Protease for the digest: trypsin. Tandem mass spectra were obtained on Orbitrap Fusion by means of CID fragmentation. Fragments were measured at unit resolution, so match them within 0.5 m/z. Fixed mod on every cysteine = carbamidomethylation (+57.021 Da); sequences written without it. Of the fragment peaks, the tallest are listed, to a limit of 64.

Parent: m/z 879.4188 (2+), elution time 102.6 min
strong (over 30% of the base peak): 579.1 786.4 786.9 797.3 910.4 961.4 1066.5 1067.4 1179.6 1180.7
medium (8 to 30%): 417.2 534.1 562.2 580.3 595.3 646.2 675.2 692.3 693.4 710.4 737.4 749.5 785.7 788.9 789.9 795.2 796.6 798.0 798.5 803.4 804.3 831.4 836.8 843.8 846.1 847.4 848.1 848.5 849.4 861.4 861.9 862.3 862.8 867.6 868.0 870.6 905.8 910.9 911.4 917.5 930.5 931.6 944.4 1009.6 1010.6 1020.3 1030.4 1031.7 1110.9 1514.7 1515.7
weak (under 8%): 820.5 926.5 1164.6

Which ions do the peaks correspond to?
b_5-NH3 562.2, b_5 579.1, y_5 595.3, b_6 692.3, y_6 710.4, y_7 797.3, y_15++ 798.0, a_8 820.5, b_8-NH3 831.4, b_8 848.5, b_8 iso1 849.4, p-H2O++ 870.6, y_8 910.4, b_9-NH3 944.4, b_9 961.4, y_9 1009.6, y_9 iso1 1010.6, y_10 1066.5, y_10 iso1 1067.4, y_11 1179.6, y_11 iso1 1180.7, b_14 1514.7, b_14 iso1 1515.7

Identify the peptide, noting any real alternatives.
- YSDNVLGVISDM[Oxidation]GFPK - 99%